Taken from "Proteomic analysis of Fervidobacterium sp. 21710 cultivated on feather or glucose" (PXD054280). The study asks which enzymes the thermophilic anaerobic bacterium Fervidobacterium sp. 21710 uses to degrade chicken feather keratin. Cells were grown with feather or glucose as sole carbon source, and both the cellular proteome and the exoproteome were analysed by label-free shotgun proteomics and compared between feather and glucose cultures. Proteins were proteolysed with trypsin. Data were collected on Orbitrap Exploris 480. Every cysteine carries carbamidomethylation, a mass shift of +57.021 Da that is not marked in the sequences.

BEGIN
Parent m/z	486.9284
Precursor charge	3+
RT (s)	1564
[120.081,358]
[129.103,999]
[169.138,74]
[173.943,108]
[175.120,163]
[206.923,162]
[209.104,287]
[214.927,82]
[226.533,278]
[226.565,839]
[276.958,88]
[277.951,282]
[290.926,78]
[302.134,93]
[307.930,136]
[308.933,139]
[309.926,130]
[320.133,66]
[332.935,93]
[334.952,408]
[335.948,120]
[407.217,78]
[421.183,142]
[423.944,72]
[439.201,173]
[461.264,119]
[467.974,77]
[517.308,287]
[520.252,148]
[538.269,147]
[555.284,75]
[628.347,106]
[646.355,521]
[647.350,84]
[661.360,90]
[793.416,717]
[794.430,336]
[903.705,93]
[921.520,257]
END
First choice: HAETVKFETQLR, probability 99%
Modified residues: none
Chemical formula: C64H103N19O20
Explained peaks: y6 793.416, y5 646.355, imm(F) 120.081, b2 209.104, y4 517.308, y7 921.520, b4 439.201, y1 175.120, b5-H2O 520.252, b5 538.269, b4-H2O 421.183, y7^2 461.264, y5-H2O 628.347, AET internal 302.134, y11^2 661.360, b7^2 407.217, b3-H2O 320.133